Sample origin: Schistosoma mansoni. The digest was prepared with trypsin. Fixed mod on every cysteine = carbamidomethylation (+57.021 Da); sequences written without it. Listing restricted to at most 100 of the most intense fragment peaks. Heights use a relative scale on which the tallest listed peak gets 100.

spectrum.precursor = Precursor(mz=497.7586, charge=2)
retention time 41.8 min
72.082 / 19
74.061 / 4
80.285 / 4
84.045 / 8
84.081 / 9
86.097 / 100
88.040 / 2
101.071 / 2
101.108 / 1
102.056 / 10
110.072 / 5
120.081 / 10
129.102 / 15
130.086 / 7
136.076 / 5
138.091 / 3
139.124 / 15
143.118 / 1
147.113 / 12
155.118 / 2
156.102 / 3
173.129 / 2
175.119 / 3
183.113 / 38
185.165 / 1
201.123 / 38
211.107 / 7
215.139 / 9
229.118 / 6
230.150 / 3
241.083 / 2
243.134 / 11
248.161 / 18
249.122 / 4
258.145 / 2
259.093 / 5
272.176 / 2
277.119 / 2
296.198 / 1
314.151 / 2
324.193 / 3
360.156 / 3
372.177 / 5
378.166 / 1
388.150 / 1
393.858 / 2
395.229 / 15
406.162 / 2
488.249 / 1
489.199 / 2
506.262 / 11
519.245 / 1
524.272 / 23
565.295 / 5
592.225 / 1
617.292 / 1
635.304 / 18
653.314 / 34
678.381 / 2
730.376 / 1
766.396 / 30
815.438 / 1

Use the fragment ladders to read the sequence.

Precursor neutral mass is 993.503 Da (m/z 497.7586, charge state 2+).

Beginning at water plus a proton (19.018), read the y ions from the C-terminus:
y1 147.113: +128.095 = K
y2 248.161: +101.048 = T
y3 395.229: +147.068 = F
y4 524.272: +129.043 = E
y5 653.314: +129.042 = E
y6 766.396: +113.082 = L/I
Spacing between the final y ion and MH+: 228.11 = a gap that could be D + L/I, or E + V

Partial sequence: <228.11>LEEFTK. L stands for leucine or isoleucine, which have the same mass.

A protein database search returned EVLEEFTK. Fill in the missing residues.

228.11 Da is EV, whose residues add up to 228.111.
The peptide's calculated mass is 993.502 Da.

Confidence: near certain
Labelled peaks:
m/z 72.082: V immonium
m/z 74.061: T immonium
m/z 84.045: E-H2O immonium
m/z 84.081: K-NH3 immonium
m/z 86.097: L/I immonium
m/z 101.108: K immonium
m/z 102.056: a1
m/z 120.081: F immonium
m/z 129.102: y1-H2O
m/z 130.086: y1-NH3
m/z 147.113: y1
m/z 201.123: a2
m/z 211.107: b2-H2O
m/z 215.139: int LE-CO
m/z 229.118: b2
m/z 230.150: y2-H2O
m/z 241.083: int EE-H2O
m/z 243.134: int LE
m/z 248.161: y2
m/z 249.122: int FT
m/z 259.093: int EE
m/z 277.119: int EF
m/z 324.193: b3-H2O
m/z 360.156: int EFT-H2O
m/z 372.177: int LEE
m/z 378.166: int EFT
m/z 388.150: int EEF-H2O
m/z 395.229: y3
m/z 406.162: int EEF
m/z 506.262: y4-H2O
m/z 519.245: int LEEF
m/z 524.272: y4
m/z 635.304: y5-H2O
m/z 653.314: y5
m/z 766.396: y6